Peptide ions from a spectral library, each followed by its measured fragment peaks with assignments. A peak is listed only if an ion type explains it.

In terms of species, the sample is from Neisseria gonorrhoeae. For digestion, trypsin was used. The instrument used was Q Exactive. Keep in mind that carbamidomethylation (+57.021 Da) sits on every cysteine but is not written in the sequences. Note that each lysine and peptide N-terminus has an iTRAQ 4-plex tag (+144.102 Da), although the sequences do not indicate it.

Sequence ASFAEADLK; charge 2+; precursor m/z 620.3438
120.081 7 F immonium
145.109 35 intact tag
188.151 17 a1
216.147 18 b1
291.215 76 y1
303.178 12 b2
404.299 93 y2
422.252 23 a3
432.237 8 b3-H2O
450.247 27 b3
519.329 14 y3
521.282 19 b4
590.366 20 y4
611.335 7 prec-H2O^2+
650.328 19 b5
719.407 13 y5
721.362 6 b6
790.446 22 y6
836.389 31 b7
937.518 11 y7
1024.547 26 y8
1239.685 100 prec
Estimated probability: 99%

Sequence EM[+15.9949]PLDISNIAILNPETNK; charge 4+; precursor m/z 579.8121
145.109 21 intact tag
246.157 7 a1
274.152 8 b1
291.215 53 y1
315.167 7 int(ISN)
357.190 7 b2-CH4SO
357.698 8 y5-H2O^2+
421.187 47 b2
506.306 61 y3
603.332 16 a4
631.322 19 b4
635.349 12 y4
682.352 22 b5-CH4SO
714.391 10 y5-H2O
732.400 69 y5
746.350 100 b5
846.443 9 y6
859.430 26 b6
928.458 17 b7-H2O
946.467 14 b7
1042.508 11 b8-H2O
1060.510 41 b8
Estimated probability: 99%

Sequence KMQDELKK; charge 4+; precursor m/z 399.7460
145.109 27 intact tag
291.215 100 y1
338.707 10 b3^2+
389.312 44 a1
395.489 7 prec-NH3^4+
417.306 18 b1
452.275 20 y5-NH3^2+
516.303 11 y6-NH3^2+
563.414 6 y2
590.336 9 y7^2+
648.412 16 a3
676.498 16 y3
787.534 10 y4-H2O
791.425 29 b4
805.538 23 y4
920.579 12 y5
1595.959 97 prec
Estimated probability: 99%